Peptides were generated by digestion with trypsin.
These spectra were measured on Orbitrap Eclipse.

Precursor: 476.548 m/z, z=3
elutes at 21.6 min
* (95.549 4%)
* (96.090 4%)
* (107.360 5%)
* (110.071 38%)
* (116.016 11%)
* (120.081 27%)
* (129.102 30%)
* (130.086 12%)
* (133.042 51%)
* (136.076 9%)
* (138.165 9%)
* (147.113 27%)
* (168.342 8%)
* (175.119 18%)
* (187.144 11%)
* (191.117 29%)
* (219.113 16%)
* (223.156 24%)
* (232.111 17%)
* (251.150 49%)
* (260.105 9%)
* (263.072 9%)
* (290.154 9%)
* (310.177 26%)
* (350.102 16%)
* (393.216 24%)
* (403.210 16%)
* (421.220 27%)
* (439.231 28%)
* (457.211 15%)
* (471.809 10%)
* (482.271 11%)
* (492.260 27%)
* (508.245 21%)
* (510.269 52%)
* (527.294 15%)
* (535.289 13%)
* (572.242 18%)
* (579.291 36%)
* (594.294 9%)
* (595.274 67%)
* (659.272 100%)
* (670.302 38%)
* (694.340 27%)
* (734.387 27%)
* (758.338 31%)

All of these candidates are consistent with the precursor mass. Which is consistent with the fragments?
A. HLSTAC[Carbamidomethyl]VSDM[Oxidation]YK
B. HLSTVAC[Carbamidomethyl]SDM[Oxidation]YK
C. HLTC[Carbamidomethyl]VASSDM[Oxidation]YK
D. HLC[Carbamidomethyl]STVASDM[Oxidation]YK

Choice A (HLSTAC[Carbamidomethyl]VSDM[Oxidation]YK). b and y ion matches: 10 for A, 7 for B, 6 for C and 6 for D.

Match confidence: 0.99
Peak identities: 110.071 (imm. H); 129.102 (y1-H2O); 130.086 (y1-NH3); 133.042 (imm. C(cam)); 136.076 (imm. Y); 147.113 (y1); 223.156 (a2); 232.111 (int C[Carbamidomethyl]V-CO); 251.150 (b2); 260.105 (int C[Carbamidomethyl]V); 263.072 (int DM[Oxidation]); 310.177 (y2); 350.102 (int SDM[Oxidation]); 393.216 (y3-CH4SO); 421.220 (b4-H2O); 439.231 (b4); 457.211 (y3); 482.271 (a5); 492.260 (b5-H2O); 508.245 (y4-CH4SO); 510.269 (b5); 572.242 (y4); 595.274 (y5-CH4SO); 659.272 (y5); 670.302 (b6); 694.340 (y6-CH4SO); 758.338 (y6)